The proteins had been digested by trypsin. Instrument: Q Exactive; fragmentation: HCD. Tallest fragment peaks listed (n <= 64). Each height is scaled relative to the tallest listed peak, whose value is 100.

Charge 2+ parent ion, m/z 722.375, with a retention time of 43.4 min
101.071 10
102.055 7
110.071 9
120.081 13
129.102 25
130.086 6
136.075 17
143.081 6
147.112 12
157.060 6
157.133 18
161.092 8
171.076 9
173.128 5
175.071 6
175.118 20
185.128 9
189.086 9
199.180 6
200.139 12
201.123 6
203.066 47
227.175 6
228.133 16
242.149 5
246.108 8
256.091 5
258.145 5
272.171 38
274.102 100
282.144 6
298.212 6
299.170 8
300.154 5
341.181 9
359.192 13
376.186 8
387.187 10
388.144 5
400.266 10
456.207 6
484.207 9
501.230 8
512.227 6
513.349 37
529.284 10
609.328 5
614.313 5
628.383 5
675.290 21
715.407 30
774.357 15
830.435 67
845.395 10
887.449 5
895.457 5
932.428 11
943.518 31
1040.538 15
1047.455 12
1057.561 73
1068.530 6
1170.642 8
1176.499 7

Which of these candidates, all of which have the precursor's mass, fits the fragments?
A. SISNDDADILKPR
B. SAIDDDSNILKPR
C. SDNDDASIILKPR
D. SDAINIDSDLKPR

Answer D: SDAINIDSDLKPR.

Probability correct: 99%
Peaks accounted for: 157.133: internal AI-CO | 175.071: a(2) | 175.118: y(1) | 185.128: internal AI | 200.139: internal IN-CO | 203.066: b(2) | 228.133: internal IN | 246.108: a(3) | 256.091: b(3)-H2O | 272.171: y(2) | 274.102: b(3) | 299.170: internal AIN | 300.154: internal DAI | 359.192: a(4) | 387.187: b(4) | 400.266: y(3) | 484.207: b(5)-NH3 | 501.230: b(5) | 513.349: y(4) | 529.284: y(9)(2+) | 614.313: b(6) | 715.407: y(6) | 830.435: y(7) | 943.518: y(8) | 1040.538: y(9)-NH3 | 1057.561: y(9) | 1170.642: y(10)